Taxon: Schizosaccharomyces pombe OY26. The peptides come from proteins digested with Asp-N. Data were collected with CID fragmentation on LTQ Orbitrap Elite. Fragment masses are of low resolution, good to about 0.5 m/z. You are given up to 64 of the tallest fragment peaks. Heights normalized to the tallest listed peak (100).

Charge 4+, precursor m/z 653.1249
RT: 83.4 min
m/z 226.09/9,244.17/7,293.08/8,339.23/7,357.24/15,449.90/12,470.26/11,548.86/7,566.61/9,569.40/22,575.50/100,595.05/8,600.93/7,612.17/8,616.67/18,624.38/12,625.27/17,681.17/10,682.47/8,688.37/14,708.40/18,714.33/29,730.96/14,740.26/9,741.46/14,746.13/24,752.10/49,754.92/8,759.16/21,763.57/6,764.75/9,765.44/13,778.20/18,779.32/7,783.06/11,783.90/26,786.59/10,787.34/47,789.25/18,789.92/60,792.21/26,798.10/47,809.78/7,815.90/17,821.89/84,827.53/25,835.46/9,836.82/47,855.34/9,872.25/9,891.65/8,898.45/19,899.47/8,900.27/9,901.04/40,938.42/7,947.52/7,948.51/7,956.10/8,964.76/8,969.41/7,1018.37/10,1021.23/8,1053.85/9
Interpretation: DKIIVLQGAVGGKGHTSIFRLTVAE
Probability correct: 0.99
PTMs: none
Chemical formula: C117H197N33O34
Precursor mass error: +0.2 ppm
Matched intensity: 44%
Source protein: Pyruvate kinase (pyk1, Q10208)
Location: 485-509
Taxon: Schizosaccharomyces pombe
Observed mass: 2608.470 Da
Residues whose order the peaks leave open: D1-K2, G11-I18, R20-V23
Peaks accounted for: 226.09 -> b2-H2O | 244.17 -> b2 | 339.23 -> b3-H2O | 357.24 -> b3 | 470.26 -> b4 | 569.40 -> b5 | 600.93 -> y18+++ | 681.17 -> y20+++ | 682.47 -> b6 | 688.37 -> y6 | 714.33 -> y21+++ | 752.10 -> y22+++ | 787.34 -> y15++ | 789.92 -> y23+++ | 798.10 -> b23+++ | 821.89 -> b24+++ | 835.46 -> y7 | 836.82 -> y16++ | 872.25 -> y17++ | 938.42 -> b9 | 964.76 -> y19++ | 1021.23 -> y20++